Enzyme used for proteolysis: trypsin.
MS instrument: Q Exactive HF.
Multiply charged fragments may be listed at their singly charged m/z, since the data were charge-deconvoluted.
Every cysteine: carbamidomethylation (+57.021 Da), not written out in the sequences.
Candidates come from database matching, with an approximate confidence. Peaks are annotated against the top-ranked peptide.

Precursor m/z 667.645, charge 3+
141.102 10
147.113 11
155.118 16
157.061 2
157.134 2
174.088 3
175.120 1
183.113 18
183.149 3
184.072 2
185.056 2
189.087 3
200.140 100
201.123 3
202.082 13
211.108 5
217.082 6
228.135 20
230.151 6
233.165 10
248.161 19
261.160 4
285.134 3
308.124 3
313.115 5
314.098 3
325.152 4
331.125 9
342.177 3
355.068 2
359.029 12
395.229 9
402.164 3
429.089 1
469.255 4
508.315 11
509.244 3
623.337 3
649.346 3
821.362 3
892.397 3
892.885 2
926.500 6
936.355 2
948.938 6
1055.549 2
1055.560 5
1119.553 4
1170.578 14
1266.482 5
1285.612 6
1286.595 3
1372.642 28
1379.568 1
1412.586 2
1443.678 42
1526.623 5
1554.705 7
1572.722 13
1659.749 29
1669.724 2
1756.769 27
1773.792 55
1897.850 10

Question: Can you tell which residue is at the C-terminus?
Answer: K, lysine.

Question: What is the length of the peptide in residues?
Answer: Number of residues: 17.

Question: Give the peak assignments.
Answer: y1 (147.113) | y2 (248.161) | y3 (395.229) | y4 (508.315) | y5 (623.337) | y7 (926.500) | y8 (1055.549) | y9 (1170.578) | y10 (1285.612) | y11 (1372.642) | y12 (1443.678) | y13 (1572.722) | y14 (1659.749) | y15 (1773.792) | b2 (228.135) | b3 (342.177) | y2-H2O (230.151) | y13-H2O (1554.705) | y15-NH3 (1756.769) | b2-NH3 (211.108) | b3-NH3 (325.152) | a2 (200.140) | internal NS-CO (174.088) | internal NS-H2O (184.072) | internal SE-CO (189.087) | internal NS (202.082) | internal SE (217.082) | internal LF-CO (233.165) | internal LF (261.160) | internal NSE-H2O (313.115) | internal NSE (331.125) | internal NSEA (402.164)

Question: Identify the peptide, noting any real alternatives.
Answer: NINSEASDDEFRDLFTK
Confidence in the match: confident, 99%
Runners-up: nothing close

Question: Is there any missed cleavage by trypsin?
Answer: missed=1; after R12.

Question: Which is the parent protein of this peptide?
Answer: Polyadenylate-binding protein (VDGE_01629, A0A444RXF7), residues 282 to 298 (shared; other genes: 1).